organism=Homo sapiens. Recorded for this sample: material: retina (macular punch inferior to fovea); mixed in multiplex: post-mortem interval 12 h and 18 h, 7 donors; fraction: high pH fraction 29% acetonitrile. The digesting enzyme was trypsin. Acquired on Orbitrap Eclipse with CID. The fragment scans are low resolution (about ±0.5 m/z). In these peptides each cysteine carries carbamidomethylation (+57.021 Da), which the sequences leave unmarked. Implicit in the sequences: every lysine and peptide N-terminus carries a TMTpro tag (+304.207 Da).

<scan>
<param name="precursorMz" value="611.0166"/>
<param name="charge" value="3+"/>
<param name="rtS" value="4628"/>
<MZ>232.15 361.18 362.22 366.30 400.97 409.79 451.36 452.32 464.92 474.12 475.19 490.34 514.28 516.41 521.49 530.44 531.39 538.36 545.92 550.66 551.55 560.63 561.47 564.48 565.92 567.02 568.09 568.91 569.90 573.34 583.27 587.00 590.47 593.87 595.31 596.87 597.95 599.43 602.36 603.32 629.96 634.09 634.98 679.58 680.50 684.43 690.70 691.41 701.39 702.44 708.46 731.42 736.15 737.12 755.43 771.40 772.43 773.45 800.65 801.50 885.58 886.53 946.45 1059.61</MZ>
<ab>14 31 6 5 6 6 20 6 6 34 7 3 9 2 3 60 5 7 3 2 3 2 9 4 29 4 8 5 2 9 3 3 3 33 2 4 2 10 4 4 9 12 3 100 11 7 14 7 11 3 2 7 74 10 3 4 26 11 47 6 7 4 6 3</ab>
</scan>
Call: QGLQSQIAQVLEGR, probability 0.99
Theoretical neutral mass: 1830.0284 Da; Precursor mass error: -0.2 ppm; Bond coverage: 9 of 13; Source protein: Nestin (NES, P48681); Organism: Homo sapiens; Precursor neutral mass: 1830.028 Da
Ions assigned:
m/z 679.58: b10++
m/z 736.15: b11++
m/z 530.44: b7++
m/z 800.65: b12++
m/z 474.12: y4
m/z 361.18: y3
m/z 565.92: b8++
m/z 772.43: y7
m/z 232.15: y2
m/z 701.39: y6
m/z 773.45: y7 13C
m/z 629.96: b9++
m/z 573.34: y5
m/z 475.19: y4 13C
m/z 885.58: y8
m/z 731.42: b4
m/z 362.22: y3 13C
m/z 946.45: b6
m/z 886.53: y8 13C
m/z 490.34: b2
m/z 755.43: y7-NH3
m/z 1059.61: b7
m/z 702.44: y6 13C